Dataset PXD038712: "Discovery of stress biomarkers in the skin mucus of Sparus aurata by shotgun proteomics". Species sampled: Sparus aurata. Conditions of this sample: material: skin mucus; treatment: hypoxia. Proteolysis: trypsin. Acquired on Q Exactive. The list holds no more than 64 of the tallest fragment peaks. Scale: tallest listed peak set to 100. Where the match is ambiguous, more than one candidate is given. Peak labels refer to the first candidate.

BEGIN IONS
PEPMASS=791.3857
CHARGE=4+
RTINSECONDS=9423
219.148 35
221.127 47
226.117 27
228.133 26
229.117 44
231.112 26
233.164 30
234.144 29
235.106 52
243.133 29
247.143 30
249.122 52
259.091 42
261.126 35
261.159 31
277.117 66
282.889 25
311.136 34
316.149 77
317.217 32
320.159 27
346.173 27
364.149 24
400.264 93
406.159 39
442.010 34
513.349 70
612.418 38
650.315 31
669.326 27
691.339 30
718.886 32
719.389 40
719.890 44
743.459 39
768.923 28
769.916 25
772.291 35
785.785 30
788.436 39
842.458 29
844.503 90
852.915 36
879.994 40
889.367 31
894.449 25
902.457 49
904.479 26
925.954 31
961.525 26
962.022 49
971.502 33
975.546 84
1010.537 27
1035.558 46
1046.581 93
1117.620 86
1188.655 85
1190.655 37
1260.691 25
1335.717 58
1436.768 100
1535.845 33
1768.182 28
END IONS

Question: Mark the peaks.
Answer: 400.264 y_3 +PRK, 513.349 y_4 +L, 612.418 y_5 +V, 743.459 y_6 +M, 844.503 y_7 +T, 975.546 y_8 +M, 1046.581 y_9 +A, 1117.620 y_10 +A, 1188.655 y_11 +A, 1335.717 y_12 +F, 1436.768 y_13 +T, 718.886 y_13++, 1535.845 y_14 +V, 316.149 b_3 +SLD, 889.367 b_9, 772.291 b_8-H2O, 320.159 internal TFA, 364.149 internal SFE, 406.159 internal FEE, 719.389 y_13++ isotope, 719.890 y_13++ 2nd isotope

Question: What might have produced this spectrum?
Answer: SLDMDGNGVVSFEEFVTFAAAMTMVLPRK
Match probability: 99%

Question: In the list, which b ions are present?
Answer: b3 and b9.

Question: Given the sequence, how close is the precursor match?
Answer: The deviation from the calculated m/z of 791.3882 is -3.1 ppm.

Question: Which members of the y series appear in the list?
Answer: y3, y4, y5, y6, y7, y8, y9, y10, y11, y12, y13 and y14.